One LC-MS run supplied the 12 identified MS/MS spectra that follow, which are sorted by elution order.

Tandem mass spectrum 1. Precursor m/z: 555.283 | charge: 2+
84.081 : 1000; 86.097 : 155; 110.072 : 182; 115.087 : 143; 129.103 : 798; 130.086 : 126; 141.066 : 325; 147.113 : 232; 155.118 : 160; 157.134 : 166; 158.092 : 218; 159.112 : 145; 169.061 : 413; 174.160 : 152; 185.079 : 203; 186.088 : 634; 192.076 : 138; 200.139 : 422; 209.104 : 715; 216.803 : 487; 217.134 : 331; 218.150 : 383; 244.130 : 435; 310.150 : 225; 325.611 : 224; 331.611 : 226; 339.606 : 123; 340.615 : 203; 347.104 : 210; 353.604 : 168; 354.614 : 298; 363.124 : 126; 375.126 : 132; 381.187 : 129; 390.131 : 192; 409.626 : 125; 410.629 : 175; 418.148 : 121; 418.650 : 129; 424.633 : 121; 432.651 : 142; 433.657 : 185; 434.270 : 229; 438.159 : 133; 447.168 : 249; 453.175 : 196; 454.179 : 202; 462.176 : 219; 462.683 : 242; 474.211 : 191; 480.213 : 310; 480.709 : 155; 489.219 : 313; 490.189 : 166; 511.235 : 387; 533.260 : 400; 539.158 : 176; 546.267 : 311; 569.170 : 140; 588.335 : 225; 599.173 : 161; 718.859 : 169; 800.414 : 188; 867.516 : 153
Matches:
1. AHTPDPASVSK, 90%
Explained intensity: 23%
Backbone bonds with an ion: 4 of 10
Neutral mass: 1108.551 Da
Residues the ladder does not order: A1-H2, P4-D5, P6-S10
Fragment ions: 147.113 y1 +K | 588.335 y6 | 800.414 y8 +PD | 209.104 b2 +AH | 310.150 b3 +T | 129.103 y1-H2O | 130.086 y1-NH3 | 84.081 Imm-K-NH3 | 110.072 Imm-H

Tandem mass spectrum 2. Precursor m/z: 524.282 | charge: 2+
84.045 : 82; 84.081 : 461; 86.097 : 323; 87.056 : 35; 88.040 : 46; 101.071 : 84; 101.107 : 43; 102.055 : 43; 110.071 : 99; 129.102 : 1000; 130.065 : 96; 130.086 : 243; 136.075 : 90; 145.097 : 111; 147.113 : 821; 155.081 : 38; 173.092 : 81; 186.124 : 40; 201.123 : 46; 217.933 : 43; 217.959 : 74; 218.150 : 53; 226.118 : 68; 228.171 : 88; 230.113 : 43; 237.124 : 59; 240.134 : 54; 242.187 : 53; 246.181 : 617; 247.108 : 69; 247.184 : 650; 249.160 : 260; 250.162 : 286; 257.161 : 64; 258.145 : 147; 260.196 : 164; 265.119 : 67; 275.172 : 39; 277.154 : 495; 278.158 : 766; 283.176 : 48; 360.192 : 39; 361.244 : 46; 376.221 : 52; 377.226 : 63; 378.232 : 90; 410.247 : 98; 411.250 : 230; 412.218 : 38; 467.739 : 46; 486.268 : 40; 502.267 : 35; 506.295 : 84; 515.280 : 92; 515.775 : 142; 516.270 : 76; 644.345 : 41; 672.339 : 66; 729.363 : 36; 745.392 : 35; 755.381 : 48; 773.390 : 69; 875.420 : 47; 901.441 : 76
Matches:
1. ISREWTQK, 99%
Explained intensity: 42%
Backbone bonds with an ion: 6 of 7
Neutral mass: 1046.549 Da
Residues the ladder does not order: R3-E4
Fragment ions: 147.113 y1 +K | 275.172 y2 +Q | 376.221 y3 +T | 467.739 y7++ | 201.123 b2 +IS | 486.268 b4 +RE | 672.339 b5 +W | 773.390 b6 +T | 901.441 b7 +Q | 129.102 y1-H2O | 130.086 y1-NH3 | 257.161 y2-H2O | 258.145 y2-NH3 | 755.381 b6-H2O | 515.280 p-H2O++ | 515.775 p-NH3++ | 84.045 Imm-E-H2O | 84.081 Imm-K-NH3 | 86.097 Imm-L/I | 101.071 Imm-Q | 101.107 Imm-K | 102.055 Imm-E

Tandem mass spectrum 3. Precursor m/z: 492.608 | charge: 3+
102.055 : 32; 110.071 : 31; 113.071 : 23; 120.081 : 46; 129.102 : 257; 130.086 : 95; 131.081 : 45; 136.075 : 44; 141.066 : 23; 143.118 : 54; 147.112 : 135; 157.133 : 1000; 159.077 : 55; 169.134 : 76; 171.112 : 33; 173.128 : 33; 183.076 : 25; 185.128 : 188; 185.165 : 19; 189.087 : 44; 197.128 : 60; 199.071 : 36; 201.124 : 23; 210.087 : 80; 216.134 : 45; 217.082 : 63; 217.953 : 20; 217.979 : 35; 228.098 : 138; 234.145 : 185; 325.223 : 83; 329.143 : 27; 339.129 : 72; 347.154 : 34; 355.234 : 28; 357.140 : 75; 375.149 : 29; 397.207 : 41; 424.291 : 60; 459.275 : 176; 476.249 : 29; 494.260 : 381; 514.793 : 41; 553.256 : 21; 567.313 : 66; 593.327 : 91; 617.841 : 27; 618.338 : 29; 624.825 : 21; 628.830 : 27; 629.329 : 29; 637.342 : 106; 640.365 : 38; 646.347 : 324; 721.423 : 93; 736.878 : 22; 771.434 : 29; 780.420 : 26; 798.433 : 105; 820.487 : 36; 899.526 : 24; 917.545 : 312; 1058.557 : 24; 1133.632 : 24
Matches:
1. AIGTSEPVKVPYSK, 99%
Explained intensity: 80%
Backbone bonds with an ion: 11 of 13
Neutral mass: 1474.802 Da
Residues the ladder does not order: A1-I2, S5-E6
Fragment ions: 147.112 y1 +K | 234.145 y2 +S | 397.207 y3 +Y | 494.260 y4 +P | 593.327 y5 +V | 721.423 y6 +K | 820.487 y7 +V | 917.545 y8 +P | 459.275 y8++ | 567.313 y10++ +SE | 617.841 y11++ +T | 646.347 y12++ +G | 185.128 b2 +AI | 129.102 y1-H2O | 130.086 y1-NH3 | 216.134 y2-H2O | 476.249 y4-H2O | 899.526 y8-H2O | 514.793 y9-H2O++ | 637.342 y12-H2O++ | 157.133 a2 | 131.081 GT-CO internal | 141.066 GT-H2O internal | 143.118 IG-CO internal | 159.077 GT internal | 169.134 PV-CO internal | 171.112 IG internal | 189.087 TS internal | 197.128 PV internal | 199.071 SE-H2O internal | 217.082 SE internal | 325.223 PVK internal | 375.149 GTSE internal | 424.291 PVKV internal | 102.055 Imm-E | 136.075 Imm-Y | 618.338 y11++ isotope

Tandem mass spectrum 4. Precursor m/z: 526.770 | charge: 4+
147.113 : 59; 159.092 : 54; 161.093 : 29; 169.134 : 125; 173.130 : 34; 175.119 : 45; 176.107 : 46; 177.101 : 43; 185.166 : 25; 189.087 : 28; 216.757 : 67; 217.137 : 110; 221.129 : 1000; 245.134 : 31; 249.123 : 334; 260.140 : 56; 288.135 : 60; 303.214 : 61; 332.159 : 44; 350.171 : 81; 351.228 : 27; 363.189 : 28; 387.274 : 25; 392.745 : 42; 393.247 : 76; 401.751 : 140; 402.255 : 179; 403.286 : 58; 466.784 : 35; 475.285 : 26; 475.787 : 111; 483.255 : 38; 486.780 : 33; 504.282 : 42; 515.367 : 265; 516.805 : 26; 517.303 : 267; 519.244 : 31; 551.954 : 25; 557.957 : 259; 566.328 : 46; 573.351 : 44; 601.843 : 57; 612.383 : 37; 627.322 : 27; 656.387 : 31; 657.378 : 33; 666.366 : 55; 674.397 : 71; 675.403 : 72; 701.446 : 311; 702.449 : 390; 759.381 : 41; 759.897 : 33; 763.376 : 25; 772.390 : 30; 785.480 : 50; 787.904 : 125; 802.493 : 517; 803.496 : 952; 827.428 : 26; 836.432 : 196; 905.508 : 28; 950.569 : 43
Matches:
1. IMSTPGGEEAIERLKESEK, 90%
Explained intensity: 15%
Backbone bonds with an ion: 10 of 18
Neutral mass: 2103.051 Da
Residues the ladder does not order: I1-M2, G7-E8, I11-E16, S17-E18
Fragment ions: 147.113 y1 +K | 363.189 y3 +SE | 566.328 y9++ | 601.843 y10++ +A | 666.366 y11++ +E | 759.381 y13++ +GE | 787.904 y14++ +G | 836.432 y15++ +P | 557.957 y15+++ | 245.134 b2 +IM | 332.159 b3 +S | 827.428 y15-H2O++ | 217.137 a2
Apparently also in the isolation window: TFTWLVRK/2 at m/z 525.81, with 249.123 b2 | 303.214 y2 | 350.171 b3 | 515.367 y4 | 701.446 y5 | 802.493 y6

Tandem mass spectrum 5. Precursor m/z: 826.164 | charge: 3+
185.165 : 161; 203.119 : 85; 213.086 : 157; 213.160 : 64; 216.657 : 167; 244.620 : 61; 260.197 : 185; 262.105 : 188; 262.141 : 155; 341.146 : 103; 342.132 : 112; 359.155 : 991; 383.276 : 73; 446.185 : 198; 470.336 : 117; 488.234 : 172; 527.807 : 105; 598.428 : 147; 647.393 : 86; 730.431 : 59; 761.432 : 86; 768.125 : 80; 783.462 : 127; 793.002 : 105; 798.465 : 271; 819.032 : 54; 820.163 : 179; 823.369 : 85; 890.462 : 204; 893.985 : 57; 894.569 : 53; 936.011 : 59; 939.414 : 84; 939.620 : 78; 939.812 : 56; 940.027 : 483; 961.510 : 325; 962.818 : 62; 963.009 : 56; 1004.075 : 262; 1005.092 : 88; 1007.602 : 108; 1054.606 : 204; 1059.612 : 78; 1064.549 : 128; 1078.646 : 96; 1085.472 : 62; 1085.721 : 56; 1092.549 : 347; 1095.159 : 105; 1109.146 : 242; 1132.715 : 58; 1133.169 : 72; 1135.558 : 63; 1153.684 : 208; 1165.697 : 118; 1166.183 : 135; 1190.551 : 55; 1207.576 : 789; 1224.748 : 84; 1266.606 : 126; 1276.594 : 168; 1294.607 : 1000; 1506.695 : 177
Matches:
1. VISSANRAVVGVVAGGGRIDKPILK, 90%
Explained intensity: 24%
Backbone bonds with an ion: 8 of 24
Neutral mass: 2475.470 Da
Residues the ladder does not order: V1-I2, S3-G11, A14-D20, P22-I23
Fragment ions: 260.197 y2 +LK | 470.336 y4 +PI | 598.428 y5 +K | 1224.748 y12 | 213.160 b2 +VI | 1054.606 b11 | 527.807 b11++ | 1153.684 b12 +V | 940.027 b20++ | 1004.075 b21++ +K | 1109.146 b23++ +PI | 1165.697 b24++ +L | 185.165 a2 | 820.163 p-H2O+++
Apparently also in the isolation window: RIITYNEAMDSPDQ/2 at m/z 826.88, with 262.105 y2 | 359.155 y3 | 383.276 b3 | 647.393 b5 | 761.432 b6 | 961.510 b8 | 1092.549 b9 | 1207.576 b10 | 1294.607 b11 | 1506.695 b13

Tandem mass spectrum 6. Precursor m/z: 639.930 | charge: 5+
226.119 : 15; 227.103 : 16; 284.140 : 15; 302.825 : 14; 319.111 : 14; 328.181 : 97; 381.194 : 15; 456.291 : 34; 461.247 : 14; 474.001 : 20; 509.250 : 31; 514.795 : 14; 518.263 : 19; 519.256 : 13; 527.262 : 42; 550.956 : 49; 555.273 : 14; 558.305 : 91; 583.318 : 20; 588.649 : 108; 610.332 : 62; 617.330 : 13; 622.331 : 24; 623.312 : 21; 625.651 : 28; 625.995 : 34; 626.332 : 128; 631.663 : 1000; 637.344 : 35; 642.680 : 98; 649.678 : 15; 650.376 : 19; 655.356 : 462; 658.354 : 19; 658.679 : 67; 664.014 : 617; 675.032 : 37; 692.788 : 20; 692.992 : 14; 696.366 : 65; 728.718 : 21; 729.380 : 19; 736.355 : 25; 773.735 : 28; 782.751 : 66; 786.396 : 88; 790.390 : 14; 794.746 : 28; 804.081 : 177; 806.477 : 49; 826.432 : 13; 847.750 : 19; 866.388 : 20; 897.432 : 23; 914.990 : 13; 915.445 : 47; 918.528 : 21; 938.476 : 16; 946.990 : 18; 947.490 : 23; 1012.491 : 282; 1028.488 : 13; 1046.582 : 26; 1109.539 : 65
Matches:
1. VLM[Oxidation]GRVPDRGGRPNEIEPPPPEMPPWQK, 90%
Explained intensity: 74%
Backbone bonds with an ion: 11 of 27
Neutral mass: 3194.614 Da
Residues the ladder does not order: V1-E15, W26-K28
Fragment ions: 461.247 y3 +WQK | 558.305 y4 +P | 655.356 y5 +P | 328.181 y5++ | 786.396 y6 +M | 915.445 y7 +E | 1012.491 y8 +P | 1109.539 y9 +P | 555.273 y9++ | 550.956 b15+++ | 588.649 b16+++ +I | 946.990 b17++ +E | 631.663 b17+++ | 664.014 b18+++ +P | 696.366 b19+++ +P | 728.718 b20+++ +P | 804.081 b22+++ +PE | 897.432 y7-H2O | 938.476 b17-NH3++ | 227.103 EP internal | 284.140 PW internal | 381.194 PPW internal | 509.250 PPWQ internal | 518.263 PPPPE internal | 947.490 b17++ isotope

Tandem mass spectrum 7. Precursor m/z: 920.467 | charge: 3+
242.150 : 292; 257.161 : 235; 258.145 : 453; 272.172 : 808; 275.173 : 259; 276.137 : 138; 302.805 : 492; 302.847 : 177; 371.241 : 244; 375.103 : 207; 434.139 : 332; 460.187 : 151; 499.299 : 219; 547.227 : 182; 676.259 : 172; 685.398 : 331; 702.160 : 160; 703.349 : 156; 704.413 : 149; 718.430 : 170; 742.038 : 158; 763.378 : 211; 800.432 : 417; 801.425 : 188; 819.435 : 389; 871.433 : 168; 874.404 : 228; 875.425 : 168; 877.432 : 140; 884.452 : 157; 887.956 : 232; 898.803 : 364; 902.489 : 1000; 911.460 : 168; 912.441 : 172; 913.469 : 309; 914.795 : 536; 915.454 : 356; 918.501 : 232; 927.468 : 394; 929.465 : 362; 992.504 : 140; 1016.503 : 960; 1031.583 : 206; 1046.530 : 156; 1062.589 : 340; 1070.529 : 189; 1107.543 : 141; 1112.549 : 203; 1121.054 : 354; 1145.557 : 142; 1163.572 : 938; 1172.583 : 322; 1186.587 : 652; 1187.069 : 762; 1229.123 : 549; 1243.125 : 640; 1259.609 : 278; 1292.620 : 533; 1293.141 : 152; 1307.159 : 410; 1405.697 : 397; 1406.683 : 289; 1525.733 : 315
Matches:
1. IQAQIDRFPIGDREGEWQTMIQK, 90%
Explained intensity: 26%
Backbone bonds with an ion: 8 of 22
Neutral mass: 2758.379 Da
Residues the ladder does not order: I1-Q2, A3-D12, R13-E16, W17-Q18
Fragment ions: 275.173 y2 +QK | 1405.697 y11 | 703.349 y11++ | 1259.609 y21++ | 242.150 b2 +IQ | 913.469 b16++ | 1070.529 b18++ +WQ | 1121.054 b19++ +T | 1186.587 b20++ +M | 1243.125 b21++ +I | 1307.159 b22++ +Q | 257.161 y2-H2O | 258.145 y2-NH3 | 1112.549 b19-NH3++ | 914.795 p-NH3+++

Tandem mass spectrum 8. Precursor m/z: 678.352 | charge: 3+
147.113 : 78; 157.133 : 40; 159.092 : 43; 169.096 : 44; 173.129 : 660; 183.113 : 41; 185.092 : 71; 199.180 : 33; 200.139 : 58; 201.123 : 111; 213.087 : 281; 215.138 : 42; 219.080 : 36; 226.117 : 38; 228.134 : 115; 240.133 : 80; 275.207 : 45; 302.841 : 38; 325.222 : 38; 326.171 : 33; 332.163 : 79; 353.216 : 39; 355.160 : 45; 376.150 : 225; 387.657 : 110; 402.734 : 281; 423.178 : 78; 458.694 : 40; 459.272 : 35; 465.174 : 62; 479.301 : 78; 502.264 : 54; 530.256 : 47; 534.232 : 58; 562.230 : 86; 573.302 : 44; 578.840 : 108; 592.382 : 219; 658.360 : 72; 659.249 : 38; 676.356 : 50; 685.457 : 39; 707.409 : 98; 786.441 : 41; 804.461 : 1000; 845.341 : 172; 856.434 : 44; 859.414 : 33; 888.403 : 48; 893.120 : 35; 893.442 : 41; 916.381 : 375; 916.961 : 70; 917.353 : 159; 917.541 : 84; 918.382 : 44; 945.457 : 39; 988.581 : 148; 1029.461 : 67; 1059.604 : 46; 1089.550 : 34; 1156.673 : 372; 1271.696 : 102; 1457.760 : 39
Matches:
1. SIPDYWDPAALPDLGFKK, 99%
Explained intensity: 68%
Backbone bonds with an ion: 11 of 17
Neutral mass: 2032.034 Da
Residues the ladder does not order: S1-I2, P3-W6, P8-A9, G15-F16
Fragment ions: 147.113 y1 +K | 275.207 y2 +K | 479.301 y4 +GF | 592.382 y5 +L | 707.409 y6 +D | 804.461 y7 +P | 402.734 y7++ | 917.541 y8 +L | 459.272 y8++ | 988.581 y9 +A | 1156.673 y11 +PA | 578.840 y11++ | 1271.696 y12 +D | 916.961 y16++ | 201.123 b2 +SI | 786.441 y7-H2O | 183.113 b2-H2O | 173.129 a2 | 169.096 PA internal | 185.092 PD-CO internal | 213.087 PD internal | 240.133 PAA internal | 326.171 IPD internal | 353.216 PAAL internal | 355.160 DPAA internal | 376.150 PDY internal | 465.174 DYW internal | 530.256 PDLGF internal | 562.230 PDYW internal | 658.360 PDLGFK internal | 159.092 Imm-W

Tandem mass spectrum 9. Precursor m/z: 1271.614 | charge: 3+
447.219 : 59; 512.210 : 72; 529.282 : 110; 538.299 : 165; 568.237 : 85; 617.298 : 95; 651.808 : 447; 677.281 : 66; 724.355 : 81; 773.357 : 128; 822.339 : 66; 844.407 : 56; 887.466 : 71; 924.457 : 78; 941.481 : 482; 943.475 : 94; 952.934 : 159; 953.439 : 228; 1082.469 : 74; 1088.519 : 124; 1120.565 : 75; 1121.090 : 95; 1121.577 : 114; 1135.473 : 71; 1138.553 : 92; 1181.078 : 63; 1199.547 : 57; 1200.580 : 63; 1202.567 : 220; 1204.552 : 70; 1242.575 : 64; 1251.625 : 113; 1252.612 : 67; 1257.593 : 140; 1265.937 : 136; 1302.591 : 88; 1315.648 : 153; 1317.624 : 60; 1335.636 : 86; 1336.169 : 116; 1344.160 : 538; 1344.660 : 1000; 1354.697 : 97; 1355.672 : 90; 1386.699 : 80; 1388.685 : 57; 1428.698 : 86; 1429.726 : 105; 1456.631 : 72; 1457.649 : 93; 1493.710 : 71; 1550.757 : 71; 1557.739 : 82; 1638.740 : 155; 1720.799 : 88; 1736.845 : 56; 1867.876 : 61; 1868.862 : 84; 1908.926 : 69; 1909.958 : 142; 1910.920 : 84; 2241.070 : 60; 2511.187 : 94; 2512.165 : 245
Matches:
1. RRTDEDAVLMDGLTESDTASVNENGLVTVADYISR, 90%
Explained intensity: 22%
Backbone bonds with an ion: 9 of 34
Neutral mass: 3811.820 Da
Residues the ladder does not order: R1-D4, E5-D6, L9-D11, G12-D17, T18-V21, N22-V29, A30-D31, Y32-R35
Fragment ions: 538.299 y4 | 724.355 y6 +AD | 1550.757 y14 | 2511.187 y24 | 529.282 b4 | 773.357 b6 +ED | 844.407 b7 +A | 943.475 b8 +V | 1302.591 b11 +LMD | 651.808 b11++ | 952.934 b17++ | 1265.937 p-NH3+++ | 953.439 b17++ isotope

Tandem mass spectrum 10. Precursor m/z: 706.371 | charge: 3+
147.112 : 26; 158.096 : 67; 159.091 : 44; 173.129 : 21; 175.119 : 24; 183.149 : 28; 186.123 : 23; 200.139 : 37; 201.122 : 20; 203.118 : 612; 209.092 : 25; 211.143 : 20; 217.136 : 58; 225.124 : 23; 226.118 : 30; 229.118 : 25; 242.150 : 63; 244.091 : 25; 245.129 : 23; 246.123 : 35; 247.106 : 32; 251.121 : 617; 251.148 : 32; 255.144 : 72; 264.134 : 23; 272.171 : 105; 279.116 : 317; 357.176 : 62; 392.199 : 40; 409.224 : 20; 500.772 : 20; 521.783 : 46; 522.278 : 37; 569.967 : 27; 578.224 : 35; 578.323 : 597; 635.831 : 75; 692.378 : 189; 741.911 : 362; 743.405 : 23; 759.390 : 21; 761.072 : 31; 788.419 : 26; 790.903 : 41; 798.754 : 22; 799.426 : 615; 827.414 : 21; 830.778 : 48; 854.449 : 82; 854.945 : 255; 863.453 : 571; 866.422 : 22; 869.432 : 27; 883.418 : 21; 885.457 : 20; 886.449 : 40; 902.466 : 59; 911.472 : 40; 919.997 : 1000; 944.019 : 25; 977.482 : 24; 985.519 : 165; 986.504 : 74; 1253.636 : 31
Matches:
1. FMLQDVLDLRQSNWVPR, 99%
Explained intensity: 77%
Backbone bonds with an ion: 13 of 16
Neutral mass: 2116.091 Da
Residues the ladder does not order: Q11-W14
Fragment ions: 175.119 y1 +R | 272.171 y2 +P | 186.123 y3++ +V | 886.449 y7 | 521.783 y8++ +R | 578.323 y9++ +L | 635.831 y10++ +D | 692.378 y11++ +L | 741.911 y12++ +V | 799.426 y13++ +D | 863.453 y14++ +Q | 919.997 y15++ +L | 985.519 y16++ +M | 279.116 b2 +FM | 392.199 b3 +L | 255.144 y2-NH3 | 869.432 y7-NH3 | 1253.636 y10-NH3 | 854.449 y14-H2O++ | 854.945 y14-NH3++ | 251.121 a2 | 201.122 LD-CO internal | 217.136 ML-CO internal | 229.118 LD internal | 242.150 LQ internal | 244.091 QD internal | 245.129 ML internal | 357.176 LQD internal | 159.091 Imm-W

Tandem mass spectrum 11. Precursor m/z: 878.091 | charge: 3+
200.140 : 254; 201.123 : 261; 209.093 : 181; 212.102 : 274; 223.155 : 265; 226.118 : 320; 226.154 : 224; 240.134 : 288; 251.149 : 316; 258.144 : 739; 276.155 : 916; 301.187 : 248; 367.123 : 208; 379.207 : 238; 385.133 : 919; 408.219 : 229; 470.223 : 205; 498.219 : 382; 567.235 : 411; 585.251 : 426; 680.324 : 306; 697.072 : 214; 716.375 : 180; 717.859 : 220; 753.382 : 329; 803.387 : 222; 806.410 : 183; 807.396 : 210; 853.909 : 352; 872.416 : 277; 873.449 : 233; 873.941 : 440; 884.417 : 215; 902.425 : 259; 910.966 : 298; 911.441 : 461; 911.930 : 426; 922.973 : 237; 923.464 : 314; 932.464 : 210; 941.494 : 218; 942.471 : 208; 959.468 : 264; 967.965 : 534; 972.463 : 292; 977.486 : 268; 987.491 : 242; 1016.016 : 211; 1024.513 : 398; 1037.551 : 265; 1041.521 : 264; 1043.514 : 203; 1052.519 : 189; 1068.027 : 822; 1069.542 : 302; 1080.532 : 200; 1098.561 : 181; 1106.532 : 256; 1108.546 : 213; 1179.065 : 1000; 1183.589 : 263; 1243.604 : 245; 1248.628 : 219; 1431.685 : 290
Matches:
1. [Gln->pyro-Glu]-QASDLSLIDKESDDVLERIMDEK, 90%
Explained intensity: 50%
Backbone bonds with an ion: 9 of 22
Neutral mass: 2631.251 Da
Residues the ladder does not order: Q1-D4, K10-E11, S12-D21
Fragment ions: 276.155 y2 +EK | 853.909 y14++ | 911.441 y15++ +D | 967.965 y16++ +I | 1024.513 y17++ +L | 1068.027 y18++ +S | 385.133 b4 | 498.219 b5 +L | 585.251 b6 +S | 1183.589 b11 | 1179.065 b21++ | 1243.604 b22++ +E | 258.144 y2-H2O | 902.425 y7-H2O | 1431.685 y12-H2O | 959.468 y16-NH3++ | 1016.016 y17-NH3++ | 367.123 b4-H2O | 567.235 b6-H2O | 680.324 b7-H2O | 470.223 a5 | 872.416 p-NH3+++ | 201.123 LS internal

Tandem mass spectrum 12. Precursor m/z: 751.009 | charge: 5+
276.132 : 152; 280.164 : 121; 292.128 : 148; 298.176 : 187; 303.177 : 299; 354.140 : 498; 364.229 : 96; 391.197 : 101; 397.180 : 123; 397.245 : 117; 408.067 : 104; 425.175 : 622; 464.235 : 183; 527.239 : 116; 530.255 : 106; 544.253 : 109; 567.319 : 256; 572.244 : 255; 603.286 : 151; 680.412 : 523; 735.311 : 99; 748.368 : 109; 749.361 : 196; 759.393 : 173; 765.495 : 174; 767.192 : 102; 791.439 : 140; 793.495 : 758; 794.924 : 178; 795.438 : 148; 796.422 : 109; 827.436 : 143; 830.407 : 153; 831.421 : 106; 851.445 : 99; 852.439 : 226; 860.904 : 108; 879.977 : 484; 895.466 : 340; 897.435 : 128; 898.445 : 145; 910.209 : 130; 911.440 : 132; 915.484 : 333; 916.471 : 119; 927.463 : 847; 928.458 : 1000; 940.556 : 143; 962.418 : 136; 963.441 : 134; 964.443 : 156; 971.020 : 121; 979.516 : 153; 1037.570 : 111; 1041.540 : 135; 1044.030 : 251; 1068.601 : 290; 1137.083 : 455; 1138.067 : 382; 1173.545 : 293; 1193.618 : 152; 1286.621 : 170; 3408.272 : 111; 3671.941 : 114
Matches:
1. IRAPEIIFQPSLIGEEQAGIAETLHFVLDRYPK, 90%
Explained intensity: 36%
Backbone bonds with an ion: 15 of 32
Neutral mass: 3750.009 Da
Residues the ladder does not order: I1-E5, P10-L12, G14-E15, G19-I20, E22-H25, F26-V27, L28-K33
Fragment ions: 791.439 y6 | 1037.570 y8 +FV | 759.393 y12++ | 794.924 y13++ +A | 879.977 y15++ +GI | 915.484 y16++ +A | 979.516 y17++ +Q | 1044.030 y18++ +E | 1137.083 y20++ +GE | 1193.618 y21++ +I | 567.319 b5 | 680.412 b6 +I | 793.495 b7 +I | 397.245 b7++ | 940.556 b8 +F | 1068.601 b9 +Q | 971.020 y17-NH3++ | 765.495 a7 | 280.164 PSL-H2O internal | 298.176 PSL internal

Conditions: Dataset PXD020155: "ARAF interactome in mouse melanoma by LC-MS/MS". Taxon: Mus musculus. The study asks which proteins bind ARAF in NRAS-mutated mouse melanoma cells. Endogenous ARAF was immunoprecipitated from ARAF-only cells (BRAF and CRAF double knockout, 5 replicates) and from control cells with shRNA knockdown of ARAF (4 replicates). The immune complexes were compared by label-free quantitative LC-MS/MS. Sample conditions: strain: NRAS-mutated mouse melanoma cells; material: cultured melanoma cells; medium: HAM F-12 with 10% fetal bovine serum; extract: anti-ARAF immunoprecipitation, on-bead tryptic digest. Protease: trypsin. The spectra come from Q Exactive HF-X, and fragmentation was by HCD.